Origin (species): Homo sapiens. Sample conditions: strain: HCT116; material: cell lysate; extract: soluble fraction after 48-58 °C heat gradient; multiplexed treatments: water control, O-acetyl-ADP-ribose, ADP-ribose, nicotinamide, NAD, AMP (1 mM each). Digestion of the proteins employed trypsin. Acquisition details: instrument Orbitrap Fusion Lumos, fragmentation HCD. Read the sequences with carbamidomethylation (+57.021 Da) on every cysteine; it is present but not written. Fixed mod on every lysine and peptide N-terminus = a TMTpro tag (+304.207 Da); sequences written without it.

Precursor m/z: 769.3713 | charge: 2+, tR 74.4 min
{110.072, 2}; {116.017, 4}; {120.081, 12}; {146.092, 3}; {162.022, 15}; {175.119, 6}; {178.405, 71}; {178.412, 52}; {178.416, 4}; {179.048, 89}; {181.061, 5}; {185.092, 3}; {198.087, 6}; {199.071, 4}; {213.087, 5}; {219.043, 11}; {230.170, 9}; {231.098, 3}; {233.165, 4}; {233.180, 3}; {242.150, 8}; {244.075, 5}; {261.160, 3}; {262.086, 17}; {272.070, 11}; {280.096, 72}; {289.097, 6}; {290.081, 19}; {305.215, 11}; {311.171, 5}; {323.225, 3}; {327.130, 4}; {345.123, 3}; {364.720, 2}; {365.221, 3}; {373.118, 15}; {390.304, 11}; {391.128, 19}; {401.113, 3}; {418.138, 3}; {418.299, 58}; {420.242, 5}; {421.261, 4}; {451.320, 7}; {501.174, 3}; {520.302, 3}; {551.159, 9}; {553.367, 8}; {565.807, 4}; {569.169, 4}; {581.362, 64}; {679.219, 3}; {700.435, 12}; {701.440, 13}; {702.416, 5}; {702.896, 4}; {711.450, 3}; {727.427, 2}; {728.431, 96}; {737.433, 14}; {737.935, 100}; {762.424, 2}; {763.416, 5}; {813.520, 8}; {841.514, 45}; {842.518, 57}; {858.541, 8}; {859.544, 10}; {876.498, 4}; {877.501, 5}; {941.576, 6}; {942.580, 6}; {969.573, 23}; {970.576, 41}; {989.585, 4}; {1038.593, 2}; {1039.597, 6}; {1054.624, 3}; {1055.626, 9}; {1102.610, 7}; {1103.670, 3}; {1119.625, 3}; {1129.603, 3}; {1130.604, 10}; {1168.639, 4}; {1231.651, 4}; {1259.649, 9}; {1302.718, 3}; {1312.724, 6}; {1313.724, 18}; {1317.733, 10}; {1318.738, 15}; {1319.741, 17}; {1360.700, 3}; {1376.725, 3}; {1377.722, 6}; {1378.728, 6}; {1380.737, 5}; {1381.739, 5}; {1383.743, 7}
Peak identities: 120.081 imm F; 179.048 y(1); 213.087 int ET-H2O; 231.098 int ET; 233.165 int FL-CO; 242.150 int LQ; 261.160 int FL; 262.086 y(2)-H2O; 272.070 int CE-H2O; 280.096 y(2); 289.097 int QC; 290.081 int CE; 305.215 intact tag; 390.304 a(1); 391.128 y(3)-H2O; 418.138 int QCE; 418.299 b(1); 551.159 y(4)-H2O; 553.367 a(2); 569.169 y(4); 581.362 b(2); 679.219 y(5)-H2O; 700.435 a(3); 728.431 b(3); 813.520 a(4); 841.514 b(4); 941.576 a(5); 942.580 a(5) isotope; 969.573 b(5); 1129.603 b(6)
Suggested sequence: LYFLQCETC, probability 0.99
Modifications: only the fixed ones
Calculated mass: 1536.7277 Da
Explained intensity: 47%
Cleavages seen: 8 of 8
Taxon: Homo sapiens
Measured neutral mass: 1536.728 Da